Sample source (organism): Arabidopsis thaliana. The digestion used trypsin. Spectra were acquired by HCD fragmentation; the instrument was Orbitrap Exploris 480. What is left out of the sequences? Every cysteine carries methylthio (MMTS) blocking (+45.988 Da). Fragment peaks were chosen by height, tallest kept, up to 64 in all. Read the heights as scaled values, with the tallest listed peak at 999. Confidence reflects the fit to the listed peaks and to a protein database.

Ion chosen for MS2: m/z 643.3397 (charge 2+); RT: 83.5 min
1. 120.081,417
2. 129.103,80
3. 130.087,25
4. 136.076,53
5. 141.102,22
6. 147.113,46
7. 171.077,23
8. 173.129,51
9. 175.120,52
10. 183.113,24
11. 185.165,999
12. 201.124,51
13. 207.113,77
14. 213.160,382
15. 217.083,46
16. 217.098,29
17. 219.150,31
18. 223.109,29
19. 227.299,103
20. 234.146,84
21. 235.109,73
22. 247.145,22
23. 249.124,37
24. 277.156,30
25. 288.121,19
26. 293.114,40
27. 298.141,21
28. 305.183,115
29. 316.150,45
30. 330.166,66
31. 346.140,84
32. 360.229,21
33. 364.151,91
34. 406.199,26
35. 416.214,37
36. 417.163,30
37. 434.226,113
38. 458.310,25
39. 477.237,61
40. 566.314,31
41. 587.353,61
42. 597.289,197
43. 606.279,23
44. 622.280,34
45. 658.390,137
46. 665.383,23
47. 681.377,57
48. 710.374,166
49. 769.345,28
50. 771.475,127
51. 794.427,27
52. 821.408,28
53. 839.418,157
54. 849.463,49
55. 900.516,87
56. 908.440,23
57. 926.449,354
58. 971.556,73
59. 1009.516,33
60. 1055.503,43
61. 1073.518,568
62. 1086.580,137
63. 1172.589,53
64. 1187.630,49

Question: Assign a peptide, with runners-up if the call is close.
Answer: LVFSELYEASK (very high)

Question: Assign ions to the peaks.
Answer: [(185.165, "a2"), (1073.518, "y9"), (120.081, "Imm-F"), (213.160, "b2"), (926.449, "y8"), (597.289, "y5"), (710.374, "y6"), (839.418, "y7"), (305.183, "y3"), (434.226, "y4"), (364.151, "int FSE"), (234.146, "y2"), (346.140, "int FSE-H2O"), (129.103, "y1-H2O"), (207.113, "int FS-CO"), (235.109, "int FS"), (330.166, "int SEL"), (477.237, "int FSEL"), (1172.589, "y10"), (136.076, "Imm-Y"), (217.083, "int SE"), (147.113, "y1"), (1055.503, "y9-H2O"), (293.114, "int YE"), (416.214, "y4-H2O"), (219.150, "int VF-CO"), (277.156, "int LY"), (217.098, "int FS-H2O"), (821.408, "y7-H2O"), (406.199, "int ELY"), (130.087, "y1-NH3"), (908.440, "y8-H2O"), (247.145, "int VF"), (360.229, "b3"), (288.121, "int EAS")]

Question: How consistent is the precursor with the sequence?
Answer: Calculated m/z 643.3374 implies an error of +3.6 ppm.

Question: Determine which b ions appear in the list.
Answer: b2 and b3.

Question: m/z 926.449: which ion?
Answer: The peak at m/z 926.449 comes from y8, that is, the last 8 residues (SELYEASK), charge 1+.

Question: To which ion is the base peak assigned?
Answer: The ion observed at m/z 185.165 is a2. It represents the first 2 residues (LV), charge 1+, minus CO.